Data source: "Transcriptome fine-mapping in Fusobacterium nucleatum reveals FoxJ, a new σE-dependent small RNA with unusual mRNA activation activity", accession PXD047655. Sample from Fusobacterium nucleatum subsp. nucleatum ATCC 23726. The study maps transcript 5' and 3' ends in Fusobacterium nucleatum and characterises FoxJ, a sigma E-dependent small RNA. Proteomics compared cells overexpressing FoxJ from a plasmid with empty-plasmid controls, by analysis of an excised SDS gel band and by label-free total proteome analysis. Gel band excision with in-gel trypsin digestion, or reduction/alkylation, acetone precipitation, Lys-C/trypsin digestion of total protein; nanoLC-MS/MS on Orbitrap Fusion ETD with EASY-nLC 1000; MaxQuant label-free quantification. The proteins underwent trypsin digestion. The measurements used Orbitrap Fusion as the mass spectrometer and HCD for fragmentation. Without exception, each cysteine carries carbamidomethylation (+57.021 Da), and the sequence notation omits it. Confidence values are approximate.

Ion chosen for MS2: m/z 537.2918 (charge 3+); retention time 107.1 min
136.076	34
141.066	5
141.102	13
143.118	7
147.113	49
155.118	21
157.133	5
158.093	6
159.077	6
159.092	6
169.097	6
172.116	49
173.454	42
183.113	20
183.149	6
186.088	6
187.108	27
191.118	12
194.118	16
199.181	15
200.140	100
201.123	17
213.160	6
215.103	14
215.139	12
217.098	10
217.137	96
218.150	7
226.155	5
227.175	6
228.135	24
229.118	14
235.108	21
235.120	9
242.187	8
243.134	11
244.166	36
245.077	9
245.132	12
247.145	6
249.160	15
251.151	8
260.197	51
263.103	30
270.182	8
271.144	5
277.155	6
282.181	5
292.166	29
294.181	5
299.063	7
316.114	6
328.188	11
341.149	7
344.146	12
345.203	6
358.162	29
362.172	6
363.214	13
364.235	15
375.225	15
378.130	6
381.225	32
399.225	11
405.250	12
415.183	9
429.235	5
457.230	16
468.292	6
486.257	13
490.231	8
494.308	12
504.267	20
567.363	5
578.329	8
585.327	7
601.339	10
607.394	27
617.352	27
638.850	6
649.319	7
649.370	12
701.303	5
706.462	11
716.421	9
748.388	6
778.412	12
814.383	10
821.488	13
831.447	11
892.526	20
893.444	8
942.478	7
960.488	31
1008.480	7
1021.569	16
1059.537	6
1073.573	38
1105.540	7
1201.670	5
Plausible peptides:
* NIFDVEADVLIHPK (secure)
Modifications: none | Calculated mass: 1608.8512 Da | Precursor mass error: +1.5 ppm | Matched intensity: 29% | Cleavages seen: 11 of 13 | Source protein: ABC transporter, ATP-binding protein (HMPREF0397_1558, D5REC3) | Protein positions: 235-248 | Taxon: Fusobacterium nucleatum | Observed mass: 1608.854 Da | Residues whose order the peaks leave open: N1-I2, F3-D4
Annotation:
| m/z | ion |
|---|---|
| 147.113 | y1 |
| 244.166 | y2 |
| 381.225 | y3 |
| 191.118 | y3²⁺ |
| 494.308 | y4 |
| 607.394 | y5 |
| 706.462 | y6 |
| 821.488 | y7 |
| 892.526 | y8 |
| 1021.569 | y9 |
| 228.135 | b2 |
| 490.231 | b4 |
| 226.155 | y2-H2O |
| 363.214 | y3-H2O |
| 200.140 | a2 |
| 316.114 | internal EAD |
| 328.188 | internal DVL |
| 344.146 | internal DVE |
| 362.172 | internal FDV |
| 364.235 | internal LIH |
| 399.225 | internal ADVL |
| 415.183 | internal DVEA |
Likely also present: MIYKIEDVLEDIK/3 at m/z 536.95, with b2 245.132, y2 260.197, y3 375.225, y4 504.267, y5 617.352, b5 649.370, y6 716.421, y7 831.447, b7 893.444, y8 960.488, y9 1073.573, y10 1201.670